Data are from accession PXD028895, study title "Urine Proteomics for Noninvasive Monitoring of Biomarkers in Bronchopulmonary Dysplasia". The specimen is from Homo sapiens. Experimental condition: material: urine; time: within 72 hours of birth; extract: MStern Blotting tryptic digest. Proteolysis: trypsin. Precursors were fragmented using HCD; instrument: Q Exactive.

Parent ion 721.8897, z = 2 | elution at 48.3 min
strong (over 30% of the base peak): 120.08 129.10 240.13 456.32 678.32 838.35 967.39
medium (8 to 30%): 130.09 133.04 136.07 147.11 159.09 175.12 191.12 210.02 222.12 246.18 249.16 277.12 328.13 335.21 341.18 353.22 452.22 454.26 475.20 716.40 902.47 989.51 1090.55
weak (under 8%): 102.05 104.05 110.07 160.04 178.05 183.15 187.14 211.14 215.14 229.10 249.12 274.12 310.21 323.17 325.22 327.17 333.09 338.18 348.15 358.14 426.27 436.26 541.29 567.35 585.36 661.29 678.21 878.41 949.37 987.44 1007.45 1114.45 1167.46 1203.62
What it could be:
1) [Gln->pyro-Glu]-QKITSWMEPIVK	99%
Modified residues: cyclisation to pyroglutamate on the N-terminus; Precursor error: +0.6 ppm
Peak annotations: 102.05 = E immonium | 104.05 = M immonium | 129.10 = y1-H2O | 130.09 = y1-NH3 | 147.11 = y1 | 159.09 = W immonium | 222.12 = b2-H2O | 240.13 = b2 | 246.18 = y2 | 310.21 = int(PIV) | 325.22 = a3 | 335.21 = b3-H2O | 353.22 = b3 | 358.14 = int(MEP) | 426.27 = a4 | 436.26 = b4-H2O | 454.26 = b4 | 456.32 = y4 | 541.29 = b5 | 567.35 = y5-H2O | 585.36 = y5 | 716.40 = y6 | 902.47 = y7 | 989.51 = y8 | 1090.55 = y9